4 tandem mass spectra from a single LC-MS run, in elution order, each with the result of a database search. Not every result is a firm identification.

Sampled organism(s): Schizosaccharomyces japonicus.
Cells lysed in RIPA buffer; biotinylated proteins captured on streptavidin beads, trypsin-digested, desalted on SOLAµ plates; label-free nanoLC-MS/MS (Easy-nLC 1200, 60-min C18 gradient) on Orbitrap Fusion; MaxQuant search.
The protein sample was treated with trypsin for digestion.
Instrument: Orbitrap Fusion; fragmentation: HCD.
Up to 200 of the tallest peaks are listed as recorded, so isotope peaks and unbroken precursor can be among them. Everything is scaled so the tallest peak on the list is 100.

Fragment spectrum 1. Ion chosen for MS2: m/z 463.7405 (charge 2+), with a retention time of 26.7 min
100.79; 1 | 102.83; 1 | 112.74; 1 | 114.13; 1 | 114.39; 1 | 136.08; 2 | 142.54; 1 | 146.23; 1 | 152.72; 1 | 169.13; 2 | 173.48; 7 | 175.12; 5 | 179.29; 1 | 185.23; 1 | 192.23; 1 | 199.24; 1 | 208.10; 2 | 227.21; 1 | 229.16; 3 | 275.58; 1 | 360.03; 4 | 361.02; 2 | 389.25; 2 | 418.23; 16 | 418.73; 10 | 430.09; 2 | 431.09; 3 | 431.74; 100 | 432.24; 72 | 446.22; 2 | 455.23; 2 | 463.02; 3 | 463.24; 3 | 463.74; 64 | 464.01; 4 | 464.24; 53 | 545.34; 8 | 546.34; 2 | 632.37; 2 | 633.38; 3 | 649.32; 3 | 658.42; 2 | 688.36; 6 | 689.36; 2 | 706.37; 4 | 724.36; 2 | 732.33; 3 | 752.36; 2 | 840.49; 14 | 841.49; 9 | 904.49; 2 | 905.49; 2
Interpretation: no confident match

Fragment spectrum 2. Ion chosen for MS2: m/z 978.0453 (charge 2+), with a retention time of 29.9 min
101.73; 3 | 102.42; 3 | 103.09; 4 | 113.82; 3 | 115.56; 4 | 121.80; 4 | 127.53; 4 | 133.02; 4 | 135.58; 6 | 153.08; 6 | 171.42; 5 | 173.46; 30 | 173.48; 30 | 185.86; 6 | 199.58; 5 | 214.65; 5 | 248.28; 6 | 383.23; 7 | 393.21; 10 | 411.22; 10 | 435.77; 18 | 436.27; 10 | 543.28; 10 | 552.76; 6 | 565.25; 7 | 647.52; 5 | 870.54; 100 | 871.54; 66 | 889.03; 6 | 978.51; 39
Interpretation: none found

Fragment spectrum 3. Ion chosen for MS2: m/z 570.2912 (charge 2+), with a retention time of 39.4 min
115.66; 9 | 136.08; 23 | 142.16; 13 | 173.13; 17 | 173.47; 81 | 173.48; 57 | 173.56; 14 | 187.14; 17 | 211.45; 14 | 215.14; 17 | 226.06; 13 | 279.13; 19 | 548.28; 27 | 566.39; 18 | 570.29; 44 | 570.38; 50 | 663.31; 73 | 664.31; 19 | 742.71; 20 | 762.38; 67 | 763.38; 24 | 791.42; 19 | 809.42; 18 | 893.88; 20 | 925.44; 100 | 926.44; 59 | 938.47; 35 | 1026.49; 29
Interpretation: LTYVDEFPR 98%
Calculated mass: 1138.5659 Da
Mass error: +1.7 ppm
Intensity explained: 54%
From protein: Aminotransferase class I and II (SJAG_04988, B6K8B1)
Species: Schizosaccharomyces japonicus
Peak identities:
136.08	imm Y
187.14	a2+
215.14	b2+
548.28	y4+
570.29	p++
663.31	y5+
664.31	y5+ isotope
762.38	y6+
763.38	y6+ isotope
925.44	y7+
926.44	y7+ isotope
1026.49	y8+

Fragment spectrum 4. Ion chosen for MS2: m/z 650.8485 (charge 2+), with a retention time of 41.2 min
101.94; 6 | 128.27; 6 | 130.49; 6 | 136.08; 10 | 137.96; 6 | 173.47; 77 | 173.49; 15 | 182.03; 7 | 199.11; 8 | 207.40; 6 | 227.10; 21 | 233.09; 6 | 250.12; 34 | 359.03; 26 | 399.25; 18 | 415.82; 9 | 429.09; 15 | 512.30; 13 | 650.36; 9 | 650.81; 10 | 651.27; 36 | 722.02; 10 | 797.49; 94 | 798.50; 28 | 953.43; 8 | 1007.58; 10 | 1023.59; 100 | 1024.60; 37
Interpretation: NYPEPGLIIER 50%
Peak identities:
136.08	imm Y
199.11	PE-CO internal
227.10	PE internal
250.12	a2+
399.25	y7++
512.30	y9++
797.49	y7+
798.50	y7+ isotope
1023.59	y9+
1024.60	y9+ isotope